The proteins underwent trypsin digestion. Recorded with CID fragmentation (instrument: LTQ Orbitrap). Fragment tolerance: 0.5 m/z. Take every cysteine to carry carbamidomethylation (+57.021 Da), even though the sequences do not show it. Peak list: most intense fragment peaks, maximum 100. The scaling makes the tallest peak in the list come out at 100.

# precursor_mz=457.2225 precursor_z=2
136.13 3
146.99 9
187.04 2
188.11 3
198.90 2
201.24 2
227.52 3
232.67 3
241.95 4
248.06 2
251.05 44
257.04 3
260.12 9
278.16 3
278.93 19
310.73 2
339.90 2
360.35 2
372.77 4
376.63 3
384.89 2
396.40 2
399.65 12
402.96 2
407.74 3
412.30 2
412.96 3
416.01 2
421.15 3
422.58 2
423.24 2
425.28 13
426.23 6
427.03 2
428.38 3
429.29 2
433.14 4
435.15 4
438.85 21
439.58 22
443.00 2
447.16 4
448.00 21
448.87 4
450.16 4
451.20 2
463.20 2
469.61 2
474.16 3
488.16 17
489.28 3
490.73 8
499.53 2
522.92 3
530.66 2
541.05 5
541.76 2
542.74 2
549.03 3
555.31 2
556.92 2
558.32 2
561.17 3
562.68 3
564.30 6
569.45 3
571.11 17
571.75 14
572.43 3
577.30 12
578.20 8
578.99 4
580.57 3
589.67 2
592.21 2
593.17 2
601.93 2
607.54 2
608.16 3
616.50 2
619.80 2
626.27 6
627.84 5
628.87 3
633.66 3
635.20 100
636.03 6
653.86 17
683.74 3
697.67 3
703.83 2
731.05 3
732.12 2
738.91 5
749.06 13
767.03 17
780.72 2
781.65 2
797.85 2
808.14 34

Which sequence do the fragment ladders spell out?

Charge 2+ and m/z 457.2225 put the neutral mass of the precursor at 912.430 Da.

y ladder, read from the C-terminal end, beginning with water plus a proton (19.018):
y1 146.99: +127.97 = K/Q
y2 260.12: +113.13 = L/I
y4 488.16: +228.04 = a gap consistent with D + L/I, or E + V, or M + P, or N + N
y5 635.20: +147.04 = tentatively F, or M(+15.99)
Taking the last y ion from MH+ leaves 278.24 = a gap consistent with D + Y, or F + M, or M + M(+15.99)

In the b series, reading runs from the N-terminus and begins at a proton (1.007):
b2 278.93: +277.92 = a gap consistent with D + Y, or F + M, or M + M(+15.99)
b4 541.05: +262.12 = a gap consistent with D + F, or D + M(+15.99), or M + M, or V + Y
What remains between the final b ion and the whole peptide (MH+, less water)? 354.38 = residues left unassigned

Given the precursor mass, the b ion at 541.05 and the y ion at 488.16 break bonds that are 114.76 apart: D
Given the precursor mass, the b ion at 541.05 and the y ion at 260.12 break bonds that are 113.28 apart: L/I

So far the sequence reads [gap 277.92][gap 147.04]DLL(K/Q), with masses in place of the unread parts. Leu and Ile weigh the same, so both are written L.

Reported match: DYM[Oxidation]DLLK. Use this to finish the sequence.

The gap of 277.92 is DY, calculated 278.090.
The gap of 147.04 is M[Oxidation], calculated 147.035.
Its calculated mass is 912.426 Da, and the precursor gives 912.430.

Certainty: 98%
Fragment annotation: y1 = 146.99, a2 = 251.05, y2 = 260.12, b2 = 278.93, y6++ = 399.65, precursor-H2O++ = 448.00, y4 = 488.16, y4 13C = 489.28, b4-H2O = 522.92, b4 = 541.05, y5 = 635.20